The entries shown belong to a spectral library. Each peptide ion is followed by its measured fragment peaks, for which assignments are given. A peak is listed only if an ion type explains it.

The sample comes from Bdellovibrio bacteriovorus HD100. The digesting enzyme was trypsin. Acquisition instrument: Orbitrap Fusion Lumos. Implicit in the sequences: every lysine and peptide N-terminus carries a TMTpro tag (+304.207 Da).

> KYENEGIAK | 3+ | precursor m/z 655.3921
305.214 41 whole tag
369.261 36 b1^2+
451.321 75 y1
515.314 25 b3^2+
515.815 30 b3^2+ 13C
522.356 100 y2
572.335 23 b4^2+
636.858 25 b5^2+
637.359 34 b5^2+ 13C
665.367 58 b6^2+
665.868 77 b6^2+ 13C
692.462 50 y4
721.911 27 b7^2+
722.411 41 b7^2+ 13C
737.516 15 b1
757.429 18 b8^2+
757.932 26 b8^2+ 13C
821.504 23 y5
935.551 28 y6
1227.654 24 y8
1442.816 13 b7
1443.816 17 b7 13C
Reliability: 0.99